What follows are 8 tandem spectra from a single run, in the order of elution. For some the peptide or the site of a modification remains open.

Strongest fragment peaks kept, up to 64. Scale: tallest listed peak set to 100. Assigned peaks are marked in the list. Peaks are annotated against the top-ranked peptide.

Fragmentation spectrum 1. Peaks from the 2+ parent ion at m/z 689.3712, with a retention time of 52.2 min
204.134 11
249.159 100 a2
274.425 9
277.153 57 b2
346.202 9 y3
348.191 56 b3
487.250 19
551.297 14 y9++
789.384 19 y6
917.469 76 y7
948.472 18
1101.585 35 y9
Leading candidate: YIAIKE[+57.0215]EQAQK
Chance of being right: 0.35
Next best: YIAIKEE[+57.0215]QAQK (confidence 0.30); YIAIKEEQAQK[+57.0215] (confidence 0.05)
The doubt is over which residue is modified.

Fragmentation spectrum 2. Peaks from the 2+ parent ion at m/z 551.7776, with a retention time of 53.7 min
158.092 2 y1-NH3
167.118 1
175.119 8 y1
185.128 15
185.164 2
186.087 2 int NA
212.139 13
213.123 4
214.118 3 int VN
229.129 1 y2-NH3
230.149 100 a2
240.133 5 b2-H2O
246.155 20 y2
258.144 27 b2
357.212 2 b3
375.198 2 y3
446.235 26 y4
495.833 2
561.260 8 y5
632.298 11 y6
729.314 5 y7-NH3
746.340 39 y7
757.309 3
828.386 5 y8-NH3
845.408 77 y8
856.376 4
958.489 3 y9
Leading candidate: [+57.0215]-SIVNADAEAR
Chance of being right: 0.85
Mods: carbamidomethylation on the N-terminus
Residues whose order the peaks leave open: none

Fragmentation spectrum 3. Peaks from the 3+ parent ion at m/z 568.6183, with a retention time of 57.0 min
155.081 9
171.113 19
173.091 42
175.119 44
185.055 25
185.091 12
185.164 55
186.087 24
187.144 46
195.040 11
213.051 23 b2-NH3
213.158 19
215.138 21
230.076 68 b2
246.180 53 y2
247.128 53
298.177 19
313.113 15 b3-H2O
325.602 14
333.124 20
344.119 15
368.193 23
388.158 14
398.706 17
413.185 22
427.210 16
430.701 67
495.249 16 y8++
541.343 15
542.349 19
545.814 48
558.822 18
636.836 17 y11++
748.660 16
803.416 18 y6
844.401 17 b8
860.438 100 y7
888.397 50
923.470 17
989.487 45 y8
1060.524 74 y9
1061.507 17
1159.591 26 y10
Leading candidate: DNTTIVAEGNE[+57.0215]KEVK
Chance of being right: 0.25
Next best: DNTTIVAEGNEKE[+57.0215]VK (confidence 0.25); DNTTIVAEGNEK[+57.0215]EVK (confidence 0.20)
The doubt is over which residue is modified.

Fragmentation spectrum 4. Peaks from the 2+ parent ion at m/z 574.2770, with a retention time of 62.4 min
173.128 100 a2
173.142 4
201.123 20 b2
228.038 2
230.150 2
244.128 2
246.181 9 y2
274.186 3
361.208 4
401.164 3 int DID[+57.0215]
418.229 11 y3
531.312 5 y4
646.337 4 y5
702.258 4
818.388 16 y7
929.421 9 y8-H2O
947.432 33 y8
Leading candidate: TVEGDDID[+57.0215]VK
Chance of being right: 0.70

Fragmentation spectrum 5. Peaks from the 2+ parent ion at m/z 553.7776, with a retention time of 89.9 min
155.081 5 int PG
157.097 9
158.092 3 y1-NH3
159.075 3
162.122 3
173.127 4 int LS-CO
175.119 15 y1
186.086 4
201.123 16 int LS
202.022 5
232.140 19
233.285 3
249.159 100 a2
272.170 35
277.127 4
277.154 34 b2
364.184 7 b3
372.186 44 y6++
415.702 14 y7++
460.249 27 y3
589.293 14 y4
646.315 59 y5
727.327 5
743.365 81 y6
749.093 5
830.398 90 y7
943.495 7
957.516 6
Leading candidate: YLSPGELD[+57.0215]R
Chance of being right: 0.70

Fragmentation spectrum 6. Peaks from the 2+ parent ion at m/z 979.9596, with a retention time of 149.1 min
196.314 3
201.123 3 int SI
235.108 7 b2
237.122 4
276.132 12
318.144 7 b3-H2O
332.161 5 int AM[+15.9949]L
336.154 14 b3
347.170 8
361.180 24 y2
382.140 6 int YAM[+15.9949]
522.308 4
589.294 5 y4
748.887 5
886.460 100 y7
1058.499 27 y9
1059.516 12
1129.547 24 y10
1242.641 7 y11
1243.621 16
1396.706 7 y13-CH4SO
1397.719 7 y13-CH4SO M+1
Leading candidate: YATYAM[+15.9949]LAGDPSILDE[+57.0215]R
Chance of being right: 0.70

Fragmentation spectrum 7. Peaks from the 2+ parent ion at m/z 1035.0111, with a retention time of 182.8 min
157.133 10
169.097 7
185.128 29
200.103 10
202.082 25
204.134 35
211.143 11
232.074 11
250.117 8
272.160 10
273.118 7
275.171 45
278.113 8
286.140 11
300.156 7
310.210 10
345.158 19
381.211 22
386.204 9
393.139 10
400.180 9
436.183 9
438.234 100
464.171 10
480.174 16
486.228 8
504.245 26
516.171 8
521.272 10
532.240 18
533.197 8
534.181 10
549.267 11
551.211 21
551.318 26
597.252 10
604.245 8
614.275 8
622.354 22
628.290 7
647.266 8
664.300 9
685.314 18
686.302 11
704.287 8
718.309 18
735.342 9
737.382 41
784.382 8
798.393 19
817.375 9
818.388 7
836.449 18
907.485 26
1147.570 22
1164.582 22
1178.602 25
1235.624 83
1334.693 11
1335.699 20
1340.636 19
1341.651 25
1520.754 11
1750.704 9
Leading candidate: unknown

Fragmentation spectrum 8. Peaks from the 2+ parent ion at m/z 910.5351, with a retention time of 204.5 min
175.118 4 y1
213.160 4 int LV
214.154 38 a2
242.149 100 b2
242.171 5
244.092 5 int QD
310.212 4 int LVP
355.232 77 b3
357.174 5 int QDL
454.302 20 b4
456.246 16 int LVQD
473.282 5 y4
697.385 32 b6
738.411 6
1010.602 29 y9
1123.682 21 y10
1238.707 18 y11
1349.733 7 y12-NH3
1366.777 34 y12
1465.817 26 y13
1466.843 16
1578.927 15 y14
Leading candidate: [+57.0215]-IALVQDLVPVLEQVAR
Chance of being right: 0.70

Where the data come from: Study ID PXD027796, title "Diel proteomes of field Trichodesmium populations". Hand-picked colonies rinsed in filtered seawater, collected on 0.2 µm filters and flash frozen; SDS protein extraction, tube-gel trypsin digestion; 4 h C18 nanoLC gradient on a Q Exactive HF, MS1 m/z 380-1280, data-dependent acquisition. Enzymatic digestion was performed using trypsin. The data come from Q Exactive HF.